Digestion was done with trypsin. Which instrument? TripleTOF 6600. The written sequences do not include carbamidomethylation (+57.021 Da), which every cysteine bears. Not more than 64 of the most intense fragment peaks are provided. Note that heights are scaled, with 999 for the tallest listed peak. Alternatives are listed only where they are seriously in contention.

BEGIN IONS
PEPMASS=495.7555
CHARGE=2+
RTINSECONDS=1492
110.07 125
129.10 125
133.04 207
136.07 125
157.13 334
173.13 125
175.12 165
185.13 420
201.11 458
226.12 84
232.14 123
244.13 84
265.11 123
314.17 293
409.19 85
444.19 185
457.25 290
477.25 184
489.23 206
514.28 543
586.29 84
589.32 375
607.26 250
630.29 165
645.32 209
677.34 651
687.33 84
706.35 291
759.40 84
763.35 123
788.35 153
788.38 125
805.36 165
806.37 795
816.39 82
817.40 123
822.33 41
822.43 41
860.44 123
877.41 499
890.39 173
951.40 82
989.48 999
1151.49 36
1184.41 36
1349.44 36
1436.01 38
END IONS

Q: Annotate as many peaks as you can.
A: y7 (806.37), y6 (677.34), y5 (514.28), y8 (877.41), b2 (185.13), a2 (157.13), b3 (314.17), y4 (457.25), y1 (175.12), y7-H2O (788.38), y2 (232.14), b8 (816.39)

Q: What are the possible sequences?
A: LAEYGPQGR
Probability correct: 99%

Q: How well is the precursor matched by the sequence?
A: The computed m/z is 495.7538; the error is therefore +3.4 ppm.

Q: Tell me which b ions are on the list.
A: b2, b3 and b8.

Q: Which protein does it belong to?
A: Calcium-activated chloride channel regulator 1 (CLCA1, A8K7I4, Homo sapiens), residues 144 to 152.